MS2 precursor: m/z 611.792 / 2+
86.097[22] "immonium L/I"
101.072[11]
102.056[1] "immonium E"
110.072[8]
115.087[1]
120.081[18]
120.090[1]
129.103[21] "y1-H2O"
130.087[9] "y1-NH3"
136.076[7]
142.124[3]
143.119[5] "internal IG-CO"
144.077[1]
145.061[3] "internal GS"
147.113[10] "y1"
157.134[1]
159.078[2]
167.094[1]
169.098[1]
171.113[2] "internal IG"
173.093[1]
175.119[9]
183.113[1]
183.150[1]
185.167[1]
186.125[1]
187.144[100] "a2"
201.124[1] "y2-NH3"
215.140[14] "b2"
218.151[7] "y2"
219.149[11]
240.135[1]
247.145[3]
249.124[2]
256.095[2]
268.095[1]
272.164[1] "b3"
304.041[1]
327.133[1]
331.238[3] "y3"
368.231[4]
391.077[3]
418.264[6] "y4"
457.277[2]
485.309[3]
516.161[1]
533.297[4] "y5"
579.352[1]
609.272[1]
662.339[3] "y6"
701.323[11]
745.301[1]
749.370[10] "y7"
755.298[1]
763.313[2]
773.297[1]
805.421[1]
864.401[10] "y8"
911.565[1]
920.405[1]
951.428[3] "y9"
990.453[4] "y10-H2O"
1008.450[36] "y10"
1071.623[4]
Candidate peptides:
* TIGSN[+0.9840]SEDSIAK, probability 99%
Mods: deamidation on N5; Calculated mass: 1221.5725 Da; Explained intensity: 68%; Bond coverage: 10 of 11; Measured neutral mass: 1221.569 Da; Residues whose order the peaks leave open: T1-I2

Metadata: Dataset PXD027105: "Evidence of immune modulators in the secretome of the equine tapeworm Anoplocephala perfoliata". Sample details: organism: Anoplocephala perfoliata; material: excretory-secretory products (culture supernatant of adult worms); medium: supplemented DMEM; time: 5 h in vitro maintenance. The digesting enzyme was trypsin. Mass spectrometer: Q Exactive HF.